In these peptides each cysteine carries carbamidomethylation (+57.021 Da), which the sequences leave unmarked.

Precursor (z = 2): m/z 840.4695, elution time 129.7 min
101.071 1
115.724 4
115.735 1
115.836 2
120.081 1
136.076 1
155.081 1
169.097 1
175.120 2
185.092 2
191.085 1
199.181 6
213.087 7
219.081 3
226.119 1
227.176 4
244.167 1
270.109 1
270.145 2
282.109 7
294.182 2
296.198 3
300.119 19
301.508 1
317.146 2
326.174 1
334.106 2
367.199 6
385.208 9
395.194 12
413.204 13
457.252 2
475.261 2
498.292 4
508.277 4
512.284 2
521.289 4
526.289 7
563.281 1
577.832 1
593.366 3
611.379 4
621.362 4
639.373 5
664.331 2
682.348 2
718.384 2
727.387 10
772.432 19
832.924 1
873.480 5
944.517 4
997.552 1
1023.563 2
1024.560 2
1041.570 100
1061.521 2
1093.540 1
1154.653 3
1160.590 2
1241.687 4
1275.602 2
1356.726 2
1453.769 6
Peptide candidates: {"LLPDSLPATPTVSNVR": "very high"}
Modifications: none | Calculated mass: 1678.9254 Da | Precursor mass error: -0.6 ppm | Bond coverage: 10 of 15 | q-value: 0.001 | Protein match: Structural maintenance of chromosomes flexible hinge domain-containing protein 1 (SMCHD1, A0A8V0X257) | Position in protein: 1489-1504 | Taxon: Gallus gallus | Order taken from the database: P10-V12, S13-V15
Assignments: internal PA = 169.097; y1 = 175.120; internal PD-CO = 185.092; a2 = 199.181; internal PD = 213.087; b2 = 227.176; internal PAT = 270.145; internal PDS-H2O = 282.109; internal PDS = 300.119; internal LPD = 326.174; internal PATP = 367.199; internal PTVS = 385.208; internal LPDS = 413.204; y4-H2O = 457.252; y4 = 475.261; a5 = 498.292; b5-H2O = 508.277; y10-H2O^2 = 512.284; y10^2 = 521.289; b5 = 526.289; y11^2 = 577.832; a6 = 611.379; b6-H2O = 621.362; b6 = 639.373; y14-H2O^2 = 718.384; y14^2 = 727.387; y7 = 772.432; y8 = 873.480; y9 = 944.517; y10-H2O = 1023.563; y10-H2O 13C = 1024.560; y10 = 1041.570; y11 = 1154.653; y12 = 1241.687; y13 = 1356.726; y14 = 1453.769

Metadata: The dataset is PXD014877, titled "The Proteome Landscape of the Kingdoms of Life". Sample details: organism: Gallus gallus; fraction: high-pH fraction 7. Protein digestion was performed with trypsin. The mass spectrometer used was Q Exactive, with HCD as the fragmentation method.